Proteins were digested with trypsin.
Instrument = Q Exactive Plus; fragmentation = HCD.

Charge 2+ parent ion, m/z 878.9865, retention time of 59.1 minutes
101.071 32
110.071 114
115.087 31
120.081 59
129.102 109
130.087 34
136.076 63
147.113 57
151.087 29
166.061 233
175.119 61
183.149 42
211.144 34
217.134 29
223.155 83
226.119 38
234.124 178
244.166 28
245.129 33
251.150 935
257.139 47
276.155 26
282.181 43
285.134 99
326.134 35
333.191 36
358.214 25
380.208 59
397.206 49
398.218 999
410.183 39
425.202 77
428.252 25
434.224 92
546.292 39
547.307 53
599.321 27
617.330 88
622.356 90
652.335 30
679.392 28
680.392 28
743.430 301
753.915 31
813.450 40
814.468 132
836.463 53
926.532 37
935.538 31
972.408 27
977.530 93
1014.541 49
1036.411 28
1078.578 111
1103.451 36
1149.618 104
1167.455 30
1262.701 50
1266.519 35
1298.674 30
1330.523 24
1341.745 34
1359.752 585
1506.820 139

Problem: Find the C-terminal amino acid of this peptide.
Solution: Lysine (K).

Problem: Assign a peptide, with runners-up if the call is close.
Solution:
#1 IHFPLATFSPVISAEK - very high, 99%

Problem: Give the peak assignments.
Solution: b3 398.218, b2 251.150, y13 1359.752, y7 743.430, y14 1506.820, imm. H 110.071, y10 1078.578, y1-H2O 129.102, y11 1149.618, internal HF 285.134, y9 977.530, y4 434.224, internal PLATFS 617.330, a2 223.155, imm. F 120.081, b3-H2O 380.208, y1 147.113, y5 547.307, y12 1262.701, b9 1014.541, internal HF-CO 257.139, internal PLA 282.181, internal PL-CO 183.149, y1-NH3 130.087, y13-H2O 1341.745, internal PL 211.144, internal FP 245.129, y14^2 753.915, internal FP-CO 217.134, b6 679.392, y2 276.155, internal FPL 358.214

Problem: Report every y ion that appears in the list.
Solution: y1, y2, y4, y5, y7, y9, y10, y11, y12, y13 and y14.